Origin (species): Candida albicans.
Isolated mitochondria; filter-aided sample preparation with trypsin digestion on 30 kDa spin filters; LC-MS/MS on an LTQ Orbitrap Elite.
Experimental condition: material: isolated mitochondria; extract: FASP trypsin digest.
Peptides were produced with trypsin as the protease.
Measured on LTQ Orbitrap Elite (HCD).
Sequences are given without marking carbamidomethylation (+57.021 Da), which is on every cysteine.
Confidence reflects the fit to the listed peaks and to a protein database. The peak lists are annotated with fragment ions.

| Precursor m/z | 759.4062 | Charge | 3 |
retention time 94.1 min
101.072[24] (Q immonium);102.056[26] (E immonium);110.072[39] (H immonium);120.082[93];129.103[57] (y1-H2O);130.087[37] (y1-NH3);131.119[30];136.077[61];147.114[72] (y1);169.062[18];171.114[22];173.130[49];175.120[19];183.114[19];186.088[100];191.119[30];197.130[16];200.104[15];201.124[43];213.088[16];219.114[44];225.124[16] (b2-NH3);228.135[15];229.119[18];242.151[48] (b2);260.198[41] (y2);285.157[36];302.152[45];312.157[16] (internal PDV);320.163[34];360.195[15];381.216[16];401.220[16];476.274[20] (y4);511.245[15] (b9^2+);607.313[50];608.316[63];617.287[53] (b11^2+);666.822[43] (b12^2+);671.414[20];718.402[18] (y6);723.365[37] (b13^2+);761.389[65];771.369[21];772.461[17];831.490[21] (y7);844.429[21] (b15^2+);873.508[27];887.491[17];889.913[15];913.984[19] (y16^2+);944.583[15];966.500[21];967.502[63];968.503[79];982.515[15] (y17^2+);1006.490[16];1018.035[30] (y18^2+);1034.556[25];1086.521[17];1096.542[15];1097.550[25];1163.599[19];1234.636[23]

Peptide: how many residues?
20 residues.

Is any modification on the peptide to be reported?
No, none.

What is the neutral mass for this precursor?
Subtract 1.00728 from the m/z and multiply the result by 3: 2275.197 Da.

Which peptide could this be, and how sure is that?
IQAHGDRENPDVLIEISEIK
Estimated confidence: almost certain
Not ruled out: none close
Further peaks fit a co-eluting peptide: GQVAEFDTPSNLLK, 2+, precursor 759.89. Ions: b2 186.088, b3 285.157, y6 671.414, y7 772.461, y8 887.491, y9 1034.556, y10 1163.599, y11 1234.636